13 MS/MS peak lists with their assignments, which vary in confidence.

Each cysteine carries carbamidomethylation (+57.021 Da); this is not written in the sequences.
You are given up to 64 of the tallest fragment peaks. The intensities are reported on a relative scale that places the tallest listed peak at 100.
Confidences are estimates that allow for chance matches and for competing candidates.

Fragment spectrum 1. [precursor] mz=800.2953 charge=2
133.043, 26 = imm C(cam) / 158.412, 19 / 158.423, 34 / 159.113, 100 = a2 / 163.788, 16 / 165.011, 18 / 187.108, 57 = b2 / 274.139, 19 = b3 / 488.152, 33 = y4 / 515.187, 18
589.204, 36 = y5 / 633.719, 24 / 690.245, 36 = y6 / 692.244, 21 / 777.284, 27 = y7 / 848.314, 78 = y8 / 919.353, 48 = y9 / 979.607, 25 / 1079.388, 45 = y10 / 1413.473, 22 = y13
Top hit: SVSSCCAASTTGDCH - 0.99
Chemical formula: C58H94N20O27S3
Calculated mass: 1598.5759 Da
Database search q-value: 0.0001
Species: Escherichia coli

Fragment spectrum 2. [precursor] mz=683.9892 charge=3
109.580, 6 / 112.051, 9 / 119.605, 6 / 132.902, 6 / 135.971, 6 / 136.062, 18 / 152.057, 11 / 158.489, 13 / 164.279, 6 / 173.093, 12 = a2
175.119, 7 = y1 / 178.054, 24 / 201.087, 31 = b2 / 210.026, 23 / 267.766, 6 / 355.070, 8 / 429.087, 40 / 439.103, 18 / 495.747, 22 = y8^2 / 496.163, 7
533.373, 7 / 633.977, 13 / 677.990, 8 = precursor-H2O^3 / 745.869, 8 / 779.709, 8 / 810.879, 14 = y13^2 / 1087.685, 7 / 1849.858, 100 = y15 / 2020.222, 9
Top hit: AETQERVMDSNDLEKER - 0.90
Chemical formula: C81H136N26O34S
Calculated mass: 2048.9433 Da
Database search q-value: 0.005
Species: Escherichia coli

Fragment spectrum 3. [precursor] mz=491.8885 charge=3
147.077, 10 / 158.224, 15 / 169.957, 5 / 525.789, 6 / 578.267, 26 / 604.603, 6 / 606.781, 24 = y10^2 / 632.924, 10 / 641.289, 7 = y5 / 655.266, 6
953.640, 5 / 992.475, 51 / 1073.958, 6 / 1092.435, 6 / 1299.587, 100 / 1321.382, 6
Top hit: FGGSENQLDSYEK - 0.60

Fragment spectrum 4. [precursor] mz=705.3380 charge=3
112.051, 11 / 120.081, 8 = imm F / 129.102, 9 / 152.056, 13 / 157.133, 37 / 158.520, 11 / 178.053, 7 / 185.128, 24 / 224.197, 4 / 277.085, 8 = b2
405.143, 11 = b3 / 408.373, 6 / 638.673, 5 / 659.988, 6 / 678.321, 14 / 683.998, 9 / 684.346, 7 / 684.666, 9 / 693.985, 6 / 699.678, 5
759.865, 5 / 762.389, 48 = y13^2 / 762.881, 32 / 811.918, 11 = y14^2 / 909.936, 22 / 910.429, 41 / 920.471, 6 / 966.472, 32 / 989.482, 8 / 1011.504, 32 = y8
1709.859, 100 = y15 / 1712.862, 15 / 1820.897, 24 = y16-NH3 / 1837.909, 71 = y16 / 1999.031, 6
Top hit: M(+15.99)EQSVANLVDMRDVSFTR - 0.90
Chemical formula: C87H144N26O31S2
Calculated mass: 2112.9932 Da
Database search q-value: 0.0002
Species: Escherichia coli

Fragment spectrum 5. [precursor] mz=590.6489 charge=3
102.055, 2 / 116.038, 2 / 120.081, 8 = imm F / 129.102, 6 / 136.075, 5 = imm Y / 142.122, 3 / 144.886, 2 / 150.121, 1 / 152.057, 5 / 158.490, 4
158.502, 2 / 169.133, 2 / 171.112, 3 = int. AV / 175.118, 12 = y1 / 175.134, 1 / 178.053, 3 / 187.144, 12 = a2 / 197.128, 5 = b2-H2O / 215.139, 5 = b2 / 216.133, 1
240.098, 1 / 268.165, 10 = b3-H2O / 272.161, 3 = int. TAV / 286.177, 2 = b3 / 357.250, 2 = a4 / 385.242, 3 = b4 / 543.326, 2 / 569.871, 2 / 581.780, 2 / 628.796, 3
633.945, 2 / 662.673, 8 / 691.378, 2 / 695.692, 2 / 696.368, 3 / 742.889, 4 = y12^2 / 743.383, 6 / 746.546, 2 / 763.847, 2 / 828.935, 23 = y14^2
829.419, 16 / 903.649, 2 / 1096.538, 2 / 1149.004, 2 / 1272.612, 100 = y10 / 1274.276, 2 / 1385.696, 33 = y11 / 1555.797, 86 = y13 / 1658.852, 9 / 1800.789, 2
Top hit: ITAVIPYFGYARQDR - 0.90
Chemical formula: C82H124N22O22
Calculated mass: 1768.9261 Da
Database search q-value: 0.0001
Species: Escherichia coli

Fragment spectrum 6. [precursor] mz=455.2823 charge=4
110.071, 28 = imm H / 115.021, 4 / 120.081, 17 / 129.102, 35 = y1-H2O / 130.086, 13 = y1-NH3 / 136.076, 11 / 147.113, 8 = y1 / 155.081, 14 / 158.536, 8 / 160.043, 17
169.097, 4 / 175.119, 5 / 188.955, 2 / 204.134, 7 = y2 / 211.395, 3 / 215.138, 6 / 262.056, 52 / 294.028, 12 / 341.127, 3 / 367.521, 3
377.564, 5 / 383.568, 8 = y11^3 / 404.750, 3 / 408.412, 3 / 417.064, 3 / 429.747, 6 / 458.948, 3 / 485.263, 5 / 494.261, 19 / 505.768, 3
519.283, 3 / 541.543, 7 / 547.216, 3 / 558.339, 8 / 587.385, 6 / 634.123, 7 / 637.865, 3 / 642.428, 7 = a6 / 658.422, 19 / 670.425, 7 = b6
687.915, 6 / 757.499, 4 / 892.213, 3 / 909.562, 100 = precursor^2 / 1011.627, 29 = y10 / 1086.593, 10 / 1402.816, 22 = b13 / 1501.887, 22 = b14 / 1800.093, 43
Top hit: SIRVTIHTARPGIVIGK - 0.90
Chemical formula: C81H144N26O21
Calculated mass: 1817.0999 Da
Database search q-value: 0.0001
Species: Escherichia coli

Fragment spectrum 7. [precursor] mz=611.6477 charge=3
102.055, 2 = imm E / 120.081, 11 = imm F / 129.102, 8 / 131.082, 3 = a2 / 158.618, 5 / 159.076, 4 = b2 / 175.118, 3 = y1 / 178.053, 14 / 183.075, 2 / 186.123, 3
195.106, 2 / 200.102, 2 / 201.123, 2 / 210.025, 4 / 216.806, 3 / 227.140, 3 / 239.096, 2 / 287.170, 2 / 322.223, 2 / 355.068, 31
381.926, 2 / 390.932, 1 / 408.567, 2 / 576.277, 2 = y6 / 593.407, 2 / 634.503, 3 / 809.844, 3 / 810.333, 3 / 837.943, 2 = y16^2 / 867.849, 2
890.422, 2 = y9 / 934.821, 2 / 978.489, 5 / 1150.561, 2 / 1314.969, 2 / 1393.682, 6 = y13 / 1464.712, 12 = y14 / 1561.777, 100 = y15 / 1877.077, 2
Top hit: SALPAGWFIADKSGAGER - 0.90
Chemical formula: C82H125N23O25
Calculated mass: 1831.9217 Da
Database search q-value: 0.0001
Species: Escherichia coli

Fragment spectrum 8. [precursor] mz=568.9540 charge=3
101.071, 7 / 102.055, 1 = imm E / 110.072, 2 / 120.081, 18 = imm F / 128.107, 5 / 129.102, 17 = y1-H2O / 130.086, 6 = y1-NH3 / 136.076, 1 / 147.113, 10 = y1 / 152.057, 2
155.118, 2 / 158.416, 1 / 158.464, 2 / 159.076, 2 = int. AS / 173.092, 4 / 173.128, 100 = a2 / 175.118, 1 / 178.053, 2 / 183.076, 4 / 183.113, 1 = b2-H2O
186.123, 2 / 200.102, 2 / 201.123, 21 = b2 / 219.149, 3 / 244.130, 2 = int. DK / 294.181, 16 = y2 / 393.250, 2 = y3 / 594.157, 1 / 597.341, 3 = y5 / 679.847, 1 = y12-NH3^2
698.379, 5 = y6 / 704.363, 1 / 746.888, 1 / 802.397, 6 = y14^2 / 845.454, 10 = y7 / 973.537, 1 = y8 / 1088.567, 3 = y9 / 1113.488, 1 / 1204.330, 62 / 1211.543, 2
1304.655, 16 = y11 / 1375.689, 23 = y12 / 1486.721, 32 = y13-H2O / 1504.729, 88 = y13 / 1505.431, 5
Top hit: TVEASEDKFTGFVFK - 0.99
Chemical formula: C79H117N17O25
Calculated mass: 1703.8407 Da
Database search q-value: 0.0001
Species: Escherichia coli

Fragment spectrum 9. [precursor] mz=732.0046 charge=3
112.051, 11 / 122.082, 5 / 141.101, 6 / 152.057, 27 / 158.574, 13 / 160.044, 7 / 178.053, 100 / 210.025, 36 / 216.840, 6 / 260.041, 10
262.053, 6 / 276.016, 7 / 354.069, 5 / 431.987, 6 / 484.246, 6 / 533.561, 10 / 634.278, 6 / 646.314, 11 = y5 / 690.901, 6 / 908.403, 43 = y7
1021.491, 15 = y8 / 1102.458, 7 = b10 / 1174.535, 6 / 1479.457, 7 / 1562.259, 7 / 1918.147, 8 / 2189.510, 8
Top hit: SEQETRGANEAIDFNDELR - 0.60

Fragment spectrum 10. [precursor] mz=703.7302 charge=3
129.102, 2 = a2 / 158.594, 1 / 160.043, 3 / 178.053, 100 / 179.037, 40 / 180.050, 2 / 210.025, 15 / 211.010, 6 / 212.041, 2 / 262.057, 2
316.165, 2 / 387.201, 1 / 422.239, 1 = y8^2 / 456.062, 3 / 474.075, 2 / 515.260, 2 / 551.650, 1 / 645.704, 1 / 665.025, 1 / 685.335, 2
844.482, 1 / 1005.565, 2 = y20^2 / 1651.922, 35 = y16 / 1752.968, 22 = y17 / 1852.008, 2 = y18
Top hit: VGTVTPNVAEAVKNAKAGQVR - 0.90
Chemical formula: C90H157N29O29
Calculated mass: 2108.1702 Da
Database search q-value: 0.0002
Species: Escherichia coli

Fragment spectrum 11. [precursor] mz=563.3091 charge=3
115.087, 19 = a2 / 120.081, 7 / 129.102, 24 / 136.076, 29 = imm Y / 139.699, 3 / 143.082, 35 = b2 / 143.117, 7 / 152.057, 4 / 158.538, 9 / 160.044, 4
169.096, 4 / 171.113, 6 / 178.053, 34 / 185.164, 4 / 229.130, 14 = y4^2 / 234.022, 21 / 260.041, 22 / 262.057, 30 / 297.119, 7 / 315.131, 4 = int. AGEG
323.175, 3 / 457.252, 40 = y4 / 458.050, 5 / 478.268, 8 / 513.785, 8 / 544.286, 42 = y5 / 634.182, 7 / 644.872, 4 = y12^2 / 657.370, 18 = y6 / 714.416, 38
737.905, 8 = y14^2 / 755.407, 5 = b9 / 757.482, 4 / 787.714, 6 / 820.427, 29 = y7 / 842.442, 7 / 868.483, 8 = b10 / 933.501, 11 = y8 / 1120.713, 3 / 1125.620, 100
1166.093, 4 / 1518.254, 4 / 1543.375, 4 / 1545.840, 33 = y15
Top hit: AAAGEGAKVIYLSPQGR - 0.99
Chemical formula: C74H122N22O23
Calculated mass: 1686.9053 Da
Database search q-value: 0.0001
Species: Escherichia coli

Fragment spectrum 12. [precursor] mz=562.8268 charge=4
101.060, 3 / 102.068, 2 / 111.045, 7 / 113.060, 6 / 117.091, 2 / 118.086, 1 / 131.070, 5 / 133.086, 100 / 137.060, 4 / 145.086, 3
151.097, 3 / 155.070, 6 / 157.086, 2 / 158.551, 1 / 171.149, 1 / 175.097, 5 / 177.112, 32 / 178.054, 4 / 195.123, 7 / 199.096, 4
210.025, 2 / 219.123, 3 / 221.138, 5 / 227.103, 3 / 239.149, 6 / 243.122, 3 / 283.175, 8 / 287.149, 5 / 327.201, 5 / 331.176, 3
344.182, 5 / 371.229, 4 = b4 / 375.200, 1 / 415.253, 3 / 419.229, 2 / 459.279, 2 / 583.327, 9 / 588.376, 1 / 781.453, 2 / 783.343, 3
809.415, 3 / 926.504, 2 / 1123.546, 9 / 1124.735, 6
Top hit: TIGVISHVEAMKERIPVQIK - 0.60

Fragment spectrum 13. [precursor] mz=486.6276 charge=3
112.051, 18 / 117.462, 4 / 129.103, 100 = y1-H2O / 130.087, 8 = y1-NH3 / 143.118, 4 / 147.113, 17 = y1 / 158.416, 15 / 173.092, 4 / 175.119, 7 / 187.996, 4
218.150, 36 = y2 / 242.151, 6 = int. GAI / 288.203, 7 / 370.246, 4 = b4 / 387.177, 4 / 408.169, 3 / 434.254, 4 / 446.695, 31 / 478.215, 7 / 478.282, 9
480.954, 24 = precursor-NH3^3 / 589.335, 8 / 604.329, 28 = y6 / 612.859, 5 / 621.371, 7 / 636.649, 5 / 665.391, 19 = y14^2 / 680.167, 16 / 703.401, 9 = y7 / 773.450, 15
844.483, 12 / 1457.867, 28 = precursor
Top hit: KGAIVTGKVTAVDAK - 0.90
Chemical formula: C64H116N18O20
Calculated mass: 1456.8613 Da
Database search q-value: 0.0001
Species: Escherichia coli

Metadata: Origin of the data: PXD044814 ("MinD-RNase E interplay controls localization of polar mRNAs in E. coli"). The sample is from Escherichia coli. The study asks which proteins localize E. coli mRNAs to the cell poles. Polar transcripts tagged with MS2 binding sites, or an untagged binding-site control, were expressed in a minicell-producing strain. Proteins bound to MS2-GFP were pulled down from purified minicells with anti-GFP and identified by LC-MS/MS. Minicells purified and lysed; anti-GFP pull-down of MS2-GFP-bound mRNA-protein complexes; on-bead trypsin digestion, C18 stage tips; nano-UPLC (Easy-nLC1000) 240-min gradient on Q Exactive Plus, HCD; MaxQuant/Perseus analysis. Cleavage enzyme: trypsin. The spectra were recorded on Q Exactive Plus. These are deconvoluted peaks, so an ion of higher charge, the precursor included, can appear at its 1+ m/z.